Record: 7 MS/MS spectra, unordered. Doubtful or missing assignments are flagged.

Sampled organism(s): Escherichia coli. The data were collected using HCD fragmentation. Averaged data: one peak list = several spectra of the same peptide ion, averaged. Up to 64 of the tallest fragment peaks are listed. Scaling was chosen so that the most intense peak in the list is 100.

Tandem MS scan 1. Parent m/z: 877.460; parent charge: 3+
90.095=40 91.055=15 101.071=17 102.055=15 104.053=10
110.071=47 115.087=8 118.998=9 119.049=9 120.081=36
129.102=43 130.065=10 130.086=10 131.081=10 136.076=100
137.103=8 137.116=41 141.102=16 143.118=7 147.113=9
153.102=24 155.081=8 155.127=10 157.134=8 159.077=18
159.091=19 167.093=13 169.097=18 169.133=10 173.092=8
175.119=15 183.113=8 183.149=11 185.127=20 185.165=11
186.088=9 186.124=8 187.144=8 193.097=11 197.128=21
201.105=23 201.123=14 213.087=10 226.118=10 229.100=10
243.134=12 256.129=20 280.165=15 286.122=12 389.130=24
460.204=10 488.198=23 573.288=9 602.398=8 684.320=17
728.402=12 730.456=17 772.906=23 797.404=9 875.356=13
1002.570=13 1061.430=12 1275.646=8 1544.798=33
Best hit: SAIPMGCVLTLPATGSESNAGAVISRK (0.90)
Order not shown by the fragments: S1-A2, I3-L11, P12-E17, S18-A20, G21-A22, V23-R26
Peak identities: 102.06 imm. E | 104.05 imm. M | 129.10 y1-H2O | 130.09 y1-NH3 | 131.08 a2 | 147.11 y1 | 159.08 b2 | 602.40 y5 | 730.46 y7 | 772.91 y16^2+ | 1002.57 y10 | 1544.80 y16

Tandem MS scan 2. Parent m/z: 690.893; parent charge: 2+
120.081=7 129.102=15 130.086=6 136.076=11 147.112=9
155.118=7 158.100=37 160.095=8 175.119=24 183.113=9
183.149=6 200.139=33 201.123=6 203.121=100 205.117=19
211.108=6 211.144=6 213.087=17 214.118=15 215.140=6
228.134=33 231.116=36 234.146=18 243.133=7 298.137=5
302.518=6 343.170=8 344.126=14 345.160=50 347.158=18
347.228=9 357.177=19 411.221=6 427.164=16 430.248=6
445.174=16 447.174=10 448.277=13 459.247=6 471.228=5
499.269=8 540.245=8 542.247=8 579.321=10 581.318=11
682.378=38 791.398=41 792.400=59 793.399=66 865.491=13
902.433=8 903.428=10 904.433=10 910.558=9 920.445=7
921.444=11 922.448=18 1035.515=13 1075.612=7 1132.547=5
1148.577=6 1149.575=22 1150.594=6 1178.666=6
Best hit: RGEQPLLAPLMR (0.90)
Order not shown by the fragments: R1-E3, P5-A8, P9-L10
Peak identities: 175.12 y1 | 343.17 b3 | 471.23 b4 | 499.27 y4-NH3 | 682.38 precursor-NH3^2+ | 865.49 b8 | 910.56 y8 | 1075.61 b10 | 1150.59 y10-NH3

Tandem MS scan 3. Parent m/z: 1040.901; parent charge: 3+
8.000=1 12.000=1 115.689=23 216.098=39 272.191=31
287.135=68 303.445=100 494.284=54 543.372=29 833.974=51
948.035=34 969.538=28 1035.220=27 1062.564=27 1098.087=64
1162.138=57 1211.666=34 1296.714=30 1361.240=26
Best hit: SQAIEGLVKANDIDVPAALIDSEIDVLRR (0.90)
Order not shown by the fragments: S1-Q2, G6-L7, N11-D12, I13-D14, V15-D21, S22-D25, V26-R29
Peak identities: 216.10 b2 | 272.19 y4^2+ | 287.14 b3 | 494.28 y8^2+ | 543.37 y4 | 833.97 y15^2+ | 948.04 y17^2+ | 969.54 y8-H2O | 1035.22 precursor-NH3^3+ | 1062.56 y19^2+ | 1098.09 y20^2+ | 1162.14 y21^2+ | 1211.67 y22^2+ | 1296.71 y24^2+ | 1361.24 y25^2+

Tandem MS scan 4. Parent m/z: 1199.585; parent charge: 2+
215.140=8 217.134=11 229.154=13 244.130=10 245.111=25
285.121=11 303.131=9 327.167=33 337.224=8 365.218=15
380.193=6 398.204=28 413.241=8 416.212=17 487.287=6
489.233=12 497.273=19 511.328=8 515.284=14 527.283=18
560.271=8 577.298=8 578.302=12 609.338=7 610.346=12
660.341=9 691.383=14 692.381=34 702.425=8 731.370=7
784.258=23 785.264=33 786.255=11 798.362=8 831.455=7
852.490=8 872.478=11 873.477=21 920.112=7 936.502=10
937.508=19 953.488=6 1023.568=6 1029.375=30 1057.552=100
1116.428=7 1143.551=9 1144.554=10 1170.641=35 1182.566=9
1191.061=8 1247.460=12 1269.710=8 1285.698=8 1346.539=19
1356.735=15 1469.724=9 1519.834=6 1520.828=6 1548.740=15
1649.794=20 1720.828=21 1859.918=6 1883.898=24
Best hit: SGGTLVYATC(+57.02)SMLPEENSLQIK (0.90)
Order not shown by the fragments: S1-T4, C10-M12, P14-E15, N17-K22
Peak identities: 285.12 b4-H2O | 303.13 b4 | 398.20 b5-H2O | 416.21 b5 | 487.29 a6 | 497.27 b6-H2O | 515.28 b6 | 660.34 b7-H2O | 702.43 y6 | 731.37 b8-H2O | 831.46 y7 | 1057.55 y9 | 1170.64 y10 | 1191.06 precursor-NH3^2+ | 1548.74 y13 | 1649.79 y14 | 1720.83 y15 | 1883.90 y16

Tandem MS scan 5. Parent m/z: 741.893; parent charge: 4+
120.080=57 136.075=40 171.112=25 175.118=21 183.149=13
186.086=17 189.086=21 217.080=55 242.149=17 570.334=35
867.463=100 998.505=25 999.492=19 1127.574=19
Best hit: SEIPAEVIEQLVFGQVVQMPEAPNIAR (0.60)
Peak identities: 120.08 imm. F | 175.12 y1 | 186.09 int GQ | 189.09 a2 | 217.08 b2 | 242.15 int QL | 570.33 y5 | 867.46 y8 | 998.51 y9 | 999.49 y9 isotope

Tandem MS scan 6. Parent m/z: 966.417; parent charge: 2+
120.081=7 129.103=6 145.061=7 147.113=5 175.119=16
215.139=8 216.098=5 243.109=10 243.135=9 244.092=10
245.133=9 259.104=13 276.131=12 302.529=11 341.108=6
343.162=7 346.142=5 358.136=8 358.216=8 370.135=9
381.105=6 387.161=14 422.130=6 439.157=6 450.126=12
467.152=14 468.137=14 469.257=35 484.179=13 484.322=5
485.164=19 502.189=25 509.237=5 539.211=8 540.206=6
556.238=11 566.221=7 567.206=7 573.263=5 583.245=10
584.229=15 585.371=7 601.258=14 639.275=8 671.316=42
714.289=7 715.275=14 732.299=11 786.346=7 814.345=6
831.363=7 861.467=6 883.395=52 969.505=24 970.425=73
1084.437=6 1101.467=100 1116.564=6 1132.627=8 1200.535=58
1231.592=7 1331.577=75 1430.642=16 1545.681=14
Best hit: SGNQDVMVMSPDSDFFR (0.99)
Order not shown by the fragments: S1-G2, S13-D14
Peak identities: 120.08 imm. F | 145.06 b2 | 175.12 y1 | 216.10 int QD-CO | 243.11 int NQ | 244.09 int QD | 259.10 b3 | 343.16 int QDV | 346.14 int DVM | 358.14 int NQD | 370.14 b4-NH3 | 387.16 b4 | 469.26 y3 | 484.18 b5-H2O | 485.16 b5-NH3 | 502.19 b5 | 573.26 a6 | 583.25 b6-H2O | 584.23 b6-NH3 | 601.26 b6 | 671.32 y5 | 714.29 b7-H2O | 715.28 b7-NH3 | 732.30 b7 | 786.35 y6 | 814.35 b8-NH3 | 831.36 b8 | 883.40 y7 | 970.43 y8 | 1084.44 y9-NH3 | 1101.47 y9 | 1200.54 y10 | 1331.58 y11 | 1430.64 y12 | 1545.68 y13

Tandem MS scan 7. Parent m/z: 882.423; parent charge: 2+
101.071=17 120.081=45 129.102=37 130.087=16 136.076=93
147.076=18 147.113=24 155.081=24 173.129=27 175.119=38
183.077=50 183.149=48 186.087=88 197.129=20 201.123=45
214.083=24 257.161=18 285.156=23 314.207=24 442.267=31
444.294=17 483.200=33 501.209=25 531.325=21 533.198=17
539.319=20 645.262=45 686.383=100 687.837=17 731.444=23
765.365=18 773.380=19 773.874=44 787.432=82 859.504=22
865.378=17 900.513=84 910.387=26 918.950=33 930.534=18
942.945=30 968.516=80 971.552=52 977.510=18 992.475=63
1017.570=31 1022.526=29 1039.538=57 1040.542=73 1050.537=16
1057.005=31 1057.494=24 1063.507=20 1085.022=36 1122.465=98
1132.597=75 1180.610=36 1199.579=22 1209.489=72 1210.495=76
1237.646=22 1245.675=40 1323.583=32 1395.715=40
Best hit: SLLQLSPDWTSNSC(+57.02)R (0.99)
Order not shown by the fragments: S1-L2, P7-D8, T10-C14
Peak identities: 101.07 imm. Q | 173.13 a2 | 175.12 y1 | 201.12 b2 | 314.21 b3 | 442.27 b4 | 910.39 y7 | 1022.53 b9-H2O | 1040.54 b9 | 1122.47 y9 | 1209.49 y10 | 1210.50 y10 isotope